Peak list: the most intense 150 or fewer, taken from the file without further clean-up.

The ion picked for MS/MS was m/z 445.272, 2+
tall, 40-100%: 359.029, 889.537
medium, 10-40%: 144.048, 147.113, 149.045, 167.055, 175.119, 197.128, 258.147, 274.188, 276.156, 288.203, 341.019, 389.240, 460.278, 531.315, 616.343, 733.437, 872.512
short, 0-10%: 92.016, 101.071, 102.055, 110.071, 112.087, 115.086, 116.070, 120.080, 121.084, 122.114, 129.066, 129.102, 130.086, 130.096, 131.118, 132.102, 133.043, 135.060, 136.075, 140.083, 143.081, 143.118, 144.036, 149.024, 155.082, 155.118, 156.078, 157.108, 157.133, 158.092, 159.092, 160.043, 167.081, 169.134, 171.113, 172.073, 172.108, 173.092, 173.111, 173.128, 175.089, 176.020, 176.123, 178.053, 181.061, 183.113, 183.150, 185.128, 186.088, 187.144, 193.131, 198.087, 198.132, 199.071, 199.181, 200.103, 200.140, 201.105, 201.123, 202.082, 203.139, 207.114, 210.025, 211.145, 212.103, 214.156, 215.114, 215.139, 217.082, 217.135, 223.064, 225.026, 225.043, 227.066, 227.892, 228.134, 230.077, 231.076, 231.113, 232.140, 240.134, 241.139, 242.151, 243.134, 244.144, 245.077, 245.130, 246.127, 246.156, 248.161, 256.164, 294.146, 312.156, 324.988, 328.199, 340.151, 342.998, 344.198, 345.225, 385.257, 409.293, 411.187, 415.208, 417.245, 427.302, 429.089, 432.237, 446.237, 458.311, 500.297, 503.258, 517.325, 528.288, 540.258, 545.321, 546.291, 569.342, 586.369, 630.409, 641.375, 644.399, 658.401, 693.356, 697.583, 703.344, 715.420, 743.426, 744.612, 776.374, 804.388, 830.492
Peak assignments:
| m/z | ion |
|---|---|
| 175.12 | y(1) +R |
| 232.14 | y(2) +G |
| 345.23 | y(3) +L |
| 458.31 | y(4) +I |
| 586.37 | y(5) +Q |
| 733.44 | y(6) +F |
| 432.24 | b(3) +RFQ |
| 545.32 | b(4) +I |
| 658.40 | b(5) +L |
| 715.42 | b(6) +G |
| 157.11 | y(1)-H2O |
| 158.09 | y(1)-NH3 |
| 215.11 | y(2)-NH3 |
| 328.20 | y(3)-NH3 |
| 569.34 | y(5)-NH3 |
| 415.21 | b(3)-NH3 |
| 641.38 | b(5)-NH3 |
| 517.33 | a(4) |
| 630.41 | a(5) |
| 889.54 | precursor |
| 101.07 | immonium Q |
| 112.09 | immonium R-NH3 |
| 120.08 | immonium F |
| 121.08 | immonium F+i |
| 176.12 | y(1)+i |
Suggested sequence: RFQILGR (confidence 90%)
Elemental formula: C40H68N14O9
Monoisotopic mass: 888.5294 Da
Backbone bonds with an ion: 6 of 6
From protein: DnaJ homolog subfamily C member 9 (Dnajc9, Q91WN1)
Residues: 58-64
Organism: Mus musculus
Precursor neutral mass: 888.529 Da

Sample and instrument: The biological material was derived from Mus musculus. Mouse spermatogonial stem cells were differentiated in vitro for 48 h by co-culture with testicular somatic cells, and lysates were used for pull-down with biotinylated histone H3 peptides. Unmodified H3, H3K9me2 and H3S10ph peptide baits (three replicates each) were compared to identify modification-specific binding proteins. The sample: strain: EGFP-SSC cell line; material: spermatogonial stem cell lysate; treatment: H3S10ph peptide bait; time: 48 h differentiation co-culture; extract: biotin-streptavidin peptide pull-down, on-bead digest. Enzyme used for proteolysis: trypsin. Which instrument? Orbitrap Fusion Lumos. The peak lists were processed by MaxQuant, which moves fragments of known charge to their 1+ m/z.